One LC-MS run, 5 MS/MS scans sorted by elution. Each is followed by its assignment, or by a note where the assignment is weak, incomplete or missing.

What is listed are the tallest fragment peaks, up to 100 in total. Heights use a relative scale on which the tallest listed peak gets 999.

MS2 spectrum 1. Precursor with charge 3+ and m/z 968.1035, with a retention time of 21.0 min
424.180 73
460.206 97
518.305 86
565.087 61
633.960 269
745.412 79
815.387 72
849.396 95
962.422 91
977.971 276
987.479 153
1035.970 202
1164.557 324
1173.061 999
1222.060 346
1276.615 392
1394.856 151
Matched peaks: 518.305 (y4), 849.396 (y7), 1276.615 (y11), 1035.970 (y18(2+)), 1222.060 (y22(2+)), 460.206 (b5), 1173.061 (y22-H3PO4(2+)), 962.422 (parent-NH3(3+))
Match: LSSGDPSTSPSLSQTT(+79.97)PSKDTDDQSRK (30%); or LSSGDPSTSPSLS(+79.97)QTTPSKDTDDQSRK (10%); or LSSGDPSTSPS(+79.97)LSQTTPSKDTDDQSRK (10%); or another sequence or form (50%)

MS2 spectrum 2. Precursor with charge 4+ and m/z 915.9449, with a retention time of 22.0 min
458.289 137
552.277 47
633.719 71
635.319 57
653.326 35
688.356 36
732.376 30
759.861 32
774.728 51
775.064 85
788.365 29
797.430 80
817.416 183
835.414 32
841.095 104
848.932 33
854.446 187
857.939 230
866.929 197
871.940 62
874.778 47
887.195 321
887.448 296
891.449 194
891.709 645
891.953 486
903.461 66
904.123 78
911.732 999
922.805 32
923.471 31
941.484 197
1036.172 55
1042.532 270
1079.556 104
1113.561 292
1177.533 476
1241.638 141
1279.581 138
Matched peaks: 797.430 (y7), 854.446 (y8), 941.484 (y9), 1042.532 (y10), 1113.561 (y11), 1241.638 (y12), 903.461 (b17(2+)), 923.471 (y9-H2O), 891.449 (parent-H3PO4(4+))
Match: S(+79.97)RGPPRPRPAPAVGEAEDKENQQATSGPNQPSVR (60%); or another sequence or form (40%)

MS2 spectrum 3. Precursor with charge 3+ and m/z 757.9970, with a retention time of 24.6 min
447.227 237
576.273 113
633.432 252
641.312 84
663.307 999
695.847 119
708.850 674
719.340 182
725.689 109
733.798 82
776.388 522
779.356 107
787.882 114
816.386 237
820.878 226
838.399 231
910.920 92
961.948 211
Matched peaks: 447.227 (y5), 576.273 (y6), 663.307 (y7), 776.388 (y8), 695.847 (y13(2+)), 838.399 (y16-H3PO4(2+))
Match: FSTYTS(+79.97)DKDENKLSEASGGR (65%); or FSTYT(+79.97)SDKDENKLSEASGGR (20%); or another sequence or form (15%)

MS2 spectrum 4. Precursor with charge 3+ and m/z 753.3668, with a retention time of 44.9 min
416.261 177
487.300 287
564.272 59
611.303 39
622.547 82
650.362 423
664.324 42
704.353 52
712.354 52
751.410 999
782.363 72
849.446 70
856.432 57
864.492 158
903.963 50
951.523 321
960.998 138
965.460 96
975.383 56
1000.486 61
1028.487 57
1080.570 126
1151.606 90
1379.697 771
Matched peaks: 416.261 (y4), 487.300 (y5), 650.362 (y6), 751.410 (y7), 864.492 (y8), 951.523 (y9), 1080.570 (y10), 1151.606 (y11), 1379.697 (y13), 960.998 (y18(2+)), 903.963 (y17-NH3(2+))
Match: AVS(+79.97)PQSTKPMAESITYAAVAR (95%)

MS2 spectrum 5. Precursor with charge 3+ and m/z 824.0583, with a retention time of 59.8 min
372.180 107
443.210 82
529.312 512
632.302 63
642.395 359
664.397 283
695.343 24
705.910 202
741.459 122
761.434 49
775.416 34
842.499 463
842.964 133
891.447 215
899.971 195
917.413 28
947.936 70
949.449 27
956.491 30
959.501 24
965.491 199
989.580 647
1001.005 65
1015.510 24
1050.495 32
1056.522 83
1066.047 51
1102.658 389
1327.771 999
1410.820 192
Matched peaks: 529.312 (y4), 642.395 (y5), 741.459 (y6), 842.499 (y7), 989.580 (y8), 1102.658 (y9), 1327.771 (y11), 664.397 (y11(2+)), 891.447 (y15(2+)), 372.180 (b3), 443.210 (b4), 1410.820 (y12-H3PO4), 705.910 (y12-H3PO4(2+)), 899.971 (y16-H3PO4(2+)), 965.491 (y17-H3PO4(2+)), 1001.005 (y18-H3PO4(2+))
Match: IEEAMDGSET(+79.97)PQLFTVLPEKR (98%)

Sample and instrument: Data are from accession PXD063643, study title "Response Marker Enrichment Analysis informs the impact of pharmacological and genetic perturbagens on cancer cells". This sample is of Homo sapiens origin. This study builds and validates an enrichment method, Response Marker Enrichment Analysis, for inferring the effects of drugs on cancer cells from proteomics data. In this phosphoproteomics set, three acute myeloid leukaemia cell lines (P31/FUJ, MV4-11, HL-60) were treated with cytarabine for 2, 6 or 24 hours or left as controls, in triplicate, to build compound activity marker signatures. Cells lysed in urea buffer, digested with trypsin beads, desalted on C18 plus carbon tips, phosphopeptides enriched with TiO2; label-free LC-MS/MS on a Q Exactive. The sample: strain: HL-60; material: acute myeloid leukaemia cell line cells; health: acute myeloid leukaemia; extract: phosphopeptide enrichment (TiO2). The digest was prepared with trypsin. Acquisition was done on Q Exactive.